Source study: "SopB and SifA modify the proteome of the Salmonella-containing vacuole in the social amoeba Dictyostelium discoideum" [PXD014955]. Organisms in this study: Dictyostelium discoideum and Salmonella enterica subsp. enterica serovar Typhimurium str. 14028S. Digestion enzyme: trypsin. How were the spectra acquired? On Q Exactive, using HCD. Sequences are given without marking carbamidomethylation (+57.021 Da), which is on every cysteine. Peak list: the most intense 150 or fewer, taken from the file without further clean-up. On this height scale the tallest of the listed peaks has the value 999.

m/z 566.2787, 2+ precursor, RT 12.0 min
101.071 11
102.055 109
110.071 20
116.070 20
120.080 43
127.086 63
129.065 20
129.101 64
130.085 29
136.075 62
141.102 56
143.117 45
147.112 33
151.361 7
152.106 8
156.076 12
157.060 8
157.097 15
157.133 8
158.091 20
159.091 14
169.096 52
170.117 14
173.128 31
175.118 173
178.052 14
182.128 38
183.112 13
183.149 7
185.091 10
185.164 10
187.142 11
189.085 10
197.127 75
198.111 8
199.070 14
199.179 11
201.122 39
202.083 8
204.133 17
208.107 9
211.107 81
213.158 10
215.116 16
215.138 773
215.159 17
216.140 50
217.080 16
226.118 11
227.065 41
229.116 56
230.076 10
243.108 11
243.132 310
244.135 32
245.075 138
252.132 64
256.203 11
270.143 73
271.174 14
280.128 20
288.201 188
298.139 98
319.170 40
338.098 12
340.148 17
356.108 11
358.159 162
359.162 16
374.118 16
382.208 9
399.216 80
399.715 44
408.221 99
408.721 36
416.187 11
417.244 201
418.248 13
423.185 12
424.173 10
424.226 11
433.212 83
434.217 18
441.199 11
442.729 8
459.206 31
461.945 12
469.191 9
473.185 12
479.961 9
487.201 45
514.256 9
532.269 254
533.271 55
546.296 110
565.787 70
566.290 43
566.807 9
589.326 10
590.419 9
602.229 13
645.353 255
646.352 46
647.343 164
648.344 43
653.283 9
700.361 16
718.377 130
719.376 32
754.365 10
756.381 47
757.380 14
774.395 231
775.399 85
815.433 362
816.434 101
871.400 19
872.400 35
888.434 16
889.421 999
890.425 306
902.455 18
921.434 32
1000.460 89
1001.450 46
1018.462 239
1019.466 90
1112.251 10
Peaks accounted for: 175.12 -> y1, 288.20 -> y2, 417.24 -> y3, 532.27 -> y4, 645.35 -> y5, 774.40 -> y6, 889.42 -> y7, 1018.46 -> y8, 243.13 -> b2, 358.16 -> b3, 487.20 -> b4, 158.09 -> y1-NH3, 271.17 -> y2-NH3, 514.26 -> y4-H2O, 756.38 -> y6-H2O, 872.40 -> y7-NH3, 1000.46 -> y8-H2O, 340.15 -> b3-H2O, 469.19 -> b4-H2O, 215.14 -> a2, 459.21 -> a4, 201.12 -> int. ID-CO, 217.08 -> int. ED-CO, 227.07 -> int. ED-H2O, 229.12 -> int. ID, 245.08 -> int. ED, 356.11 -> int. EDQ(+0.98)-H2O, 374.12 -> int. EDQ(+0.98), 473.19 -> int. DQ(+0.98)ID, 102.06 -> imm. E, 216.14 -> a2+i, 244.14 -> b2+i, 359.16 -> b3+i, 418.25 -> y3+i, 533.27 -> y4+i, 646.35 -> y5+i, 757.38 -> y6-H2O+i, 775.40 -> y6+i, 890.43 -> y7+i, 1019.47 -> y8+i
Interpretation: LEDQ(+0.98)IDELR (99%)
Elemental formula: C47H78N12O20
Precursor error: -2.4 ppm
Bonds covered: 8 of 8
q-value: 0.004
Source protein: Myosin-2 heavy chain (mhcA, P08799)
Position in protein: 1844-1852